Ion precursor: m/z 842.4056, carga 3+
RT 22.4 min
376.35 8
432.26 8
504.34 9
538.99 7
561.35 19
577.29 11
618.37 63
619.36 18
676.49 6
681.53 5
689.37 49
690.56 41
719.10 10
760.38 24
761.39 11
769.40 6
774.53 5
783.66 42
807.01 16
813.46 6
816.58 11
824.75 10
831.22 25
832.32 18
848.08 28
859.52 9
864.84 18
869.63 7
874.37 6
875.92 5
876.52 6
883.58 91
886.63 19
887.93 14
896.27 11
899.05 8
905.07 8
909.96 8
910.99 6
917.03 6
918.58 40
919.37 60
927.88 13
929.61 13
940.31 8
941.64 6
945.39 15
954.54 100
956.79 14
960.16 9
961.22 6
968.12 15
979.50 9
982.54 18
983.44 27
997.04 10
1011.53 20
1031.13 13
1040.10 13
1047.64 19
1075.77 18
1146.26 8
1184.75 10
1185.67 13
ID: [TMT6plex]-SDREETESSEGEEAAAGGGAK[TMT6plex], probability 0.99
PTMs: a TMT 6/10/11-plex tag on the N-terminus and a TMT 6/10/11-plex tag on K21; Chemical formula: C95[13C]8H167N27[15N]2O44; Theoretical neutral mass: 2524.1931 Da; Error: +0.7 ppm; Matched intensity: 58%; Bonds covered: 12 of 20; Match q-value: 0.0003; Observed mass: 2524.195 Da; Order not shown by the fragments: S1-D2, R3-E4, E5-G11
Fragment assignments: y1 at 376.35 | y3 at 504.34 | y4 at 561.35 | y5 at 618.37 | y6 at 689.37 | y7 at 760.38 | y17^2 at 905.07 | y19^2 at 1047.64 | b2 at 432.26 | b11^2 at 719.10 | b12^2 at 783.66 | b13^2 at 848.08 | b14^2 at 883.58 | b15^2 at 919.37 | b16^2 at 954.54 | b18^2 at 1011.53 | b19^2 at 1040.10 | b20^2 at 1075.77 | y8-H2O at 813.46 | b12-H2O^2 at 774.53 | b14-H2O^2 at 874.37 | b15-H2O^2 at 909.96 | b16-H2O^2 at 945.39 | b19-H2O^2 at 1031.13 | y5+i at 619.36 | y7+i at 761.39

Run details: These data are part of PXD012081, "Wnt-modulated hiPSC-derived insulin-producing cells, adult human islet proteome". The sample was prepared from Homo sapiens. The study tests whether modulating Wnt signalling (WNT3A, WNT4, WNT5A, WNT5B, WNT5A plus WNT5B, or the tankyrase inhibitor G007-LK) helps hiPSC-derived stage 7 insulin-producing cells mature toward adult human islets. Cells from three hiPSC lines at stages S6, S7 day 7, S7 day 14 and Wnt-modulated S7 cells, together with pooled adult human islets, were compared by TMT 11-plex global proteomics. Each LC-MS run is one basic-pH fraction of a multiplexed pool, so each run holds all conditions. Proteins were digested with trypsin. Mass spectrometer Orbitrap Fusion, fragmentation CID. MS2 resolution: low (0.5 m/z tolerance).